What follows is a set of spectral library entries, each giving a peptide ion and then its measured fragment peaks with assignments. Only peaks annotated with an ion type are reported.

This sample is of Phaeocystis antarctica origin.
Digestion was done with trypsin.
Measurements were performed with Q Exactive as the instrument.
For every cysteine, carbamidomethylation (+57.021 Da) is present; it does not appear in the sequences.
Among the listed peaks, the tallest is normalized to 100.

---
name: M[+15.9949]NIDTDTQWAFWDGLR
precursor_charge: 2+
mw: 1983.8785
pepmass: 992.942
peaks:
- [171.111, 16, "int. GL"]
- [175.118, 87, "y1"]
- [198.085, 18, "b2-CH4SO"]
- [201.122, 18, "int. ID-CO"]
- [229.116, 19, "int. ID"]
- [262.083, 100, "b2"]
- [311.170, 19, "b3-CH4SO"]
- [345.222, 91, "y3"]
- [375.170, 64, "b3"]
- [460.253, 18, "y4"]
- [646.326, 30, "y5"]
- [793.392, 26, "y6"]
- [864.423, 60, "y7"]
- [1050.511, 59, "y8"]
- [1279.602, 28, "y10"]
- [1394.647, 25, "y11"]
- [1610.716, 74, "y13"]
How sure: 99%

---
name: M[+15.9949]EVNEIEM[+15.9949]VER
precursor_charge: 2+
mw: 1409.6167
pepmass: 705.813
peaks:
- [102.055, 11, "immonium E"]
- [120.048, 5, "a1"]
- [175.119, 41, "y1"]
- [213.087, 23, "b2-CH4SO"]
- [244.092, 14, "int. NE"]
- [249.090, 59, "a2"]
- [259.074, 35, "b2-H2O"]
- [277.085, 100, "b2"]
- [304.160, 17, "y2"]
- [312.156, 28, "b3-CH4SO"]
- [358.140, 9, "b3-H2O"]
- [376.153, 67, "b3"]
- [403.232, 5, "y3"]
- [486.267, 14, "y4-CH4SO"]
- [550.262, 14, "y4"]
- [615.307, 24, "y5-CH4SO"]
- [619.237, 9, "b5"]
- [679.305, 34, "y5"]
- [728.394, 30, "y6-CH4SO"]
- [792.394, 26, "y6"]
- [857.438, 18, "y7-CH4SO"]
- [921.433, 22, "y7"]
- [971.476, 65, "y8-CH4SO"]
- [1035.479, 57, "y8"]
- [1134.552, 23, "y9"]
- [1263.567, 5, "y10"]
How sure: 99%

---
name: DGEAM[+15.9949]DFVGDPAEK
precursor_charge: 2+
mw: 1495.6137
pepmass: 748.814
peaks:
- [120.081, 12, "immonium F"]
- [129.102, 45, "y1-H2O"]
- [130.086, 13, "y1-NH3"]
- [141.102, 5, "int. PA-CO"]
- [145.061, 11, "a2"]
- [147.113, 31, "y1"]
- [157.097, 8, "int. VG"]
- [169.097, 13, "int. PA"]
- [173.055, 17, "b2"]
- [201.087, 12, "int. EA"]
- [219.079, 15, "int. AM[+15.9949]"]
- [258.145, 18, "y2-H2O"]
- [263.070, 5, "int. M[+15.9949]D"]
- [276.155, 12, "y2"]
- [284.086, 5, "b3-H2O"]
- [298.139, 7, "int. PAE"]
- [302.098, 25, "b3"]
- [334.104, 8, "int. AM[+15.9949]D"]
- [347.190, 5, "y3"]
- [373.134, 7, "b4"]
- [444.244, 100, "y4"]
- [616.294, 31, "y6"]
- [715.365, 27, "y7"]
- [862.424, 19, "y8"]
- [977.458, 11, "y9"]
How sure: 99%